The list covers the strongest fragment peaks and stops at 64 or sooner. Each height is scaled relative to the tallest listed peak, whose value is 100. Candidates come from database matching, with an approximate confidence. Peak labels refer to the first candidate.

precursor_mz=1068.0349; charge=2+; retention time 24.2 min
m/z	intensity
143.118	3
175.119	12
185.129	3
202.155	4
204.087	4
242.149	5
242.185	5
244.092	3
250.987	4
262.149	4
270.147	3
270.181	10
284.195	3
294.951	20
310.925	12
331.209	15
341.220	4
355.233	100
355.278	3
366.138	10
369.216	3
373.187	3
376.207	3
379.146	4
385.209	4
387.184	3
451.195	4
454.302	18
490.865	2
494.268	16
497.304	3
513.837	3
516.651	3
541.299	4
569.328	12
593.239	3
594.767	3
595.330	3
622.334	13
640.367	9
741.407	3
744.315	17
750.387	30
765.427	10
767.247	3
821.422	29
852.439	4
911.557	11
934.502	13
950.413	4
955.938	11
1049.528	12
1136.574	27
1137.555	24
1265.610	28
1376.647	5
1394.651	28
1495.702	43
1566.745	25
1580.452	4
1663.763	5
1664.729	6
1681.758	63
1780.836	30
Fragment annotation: y(1) = 175.119, y(3) = 331.209, y(4) = 494.268, y(5) = 622.334, y(6) = 750.387, y(7) = 821.422, y(8) = 934.502, y(9) = 1049.528, y(10) = 1136.574, y(11) = 1265.610, y(12) = 1394.651, y(13) = 1495.702, y(14) = 1566.745, y(15) = 1681.758, y(16) = 1780.836, b(3) = 355.233, b(4) = 454.302, b(5) = 569.328, b(6) = 640.367, b(7) = 741.407, y(12)-H2O = 1376.647, y(15)-H2O = 1663.763, y(15)-NH3 = 1664.729, b(8)-H2O = 852.439, internal LA = 185.129, internal VDAT = 387.184
Ranking:
1. [+42.0106]-LAKVDATEESDLAQQYGVR [0.80]
2. LAK[+42.0106]VDATEESDLAQQYGVR [0.20]
Taxon: Homo sapiens
Precursor neutral mass: 2134.055 Da

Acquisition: Taxon: Homo sapiens. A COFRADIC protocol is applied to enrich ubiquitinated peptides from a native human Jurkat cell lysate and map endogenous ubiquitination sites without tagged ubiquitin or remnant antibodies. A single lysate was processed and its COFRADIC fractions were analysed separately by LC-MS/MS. Experimental condition: run type: fraction series; strain: Jurkat; material: cell lysate; extract: ubiquitinated peptides (COFRADIC enrichment); method: Q Exactive. The enzyme used for digestion was trypsin. Precursor fragmentation: HCD.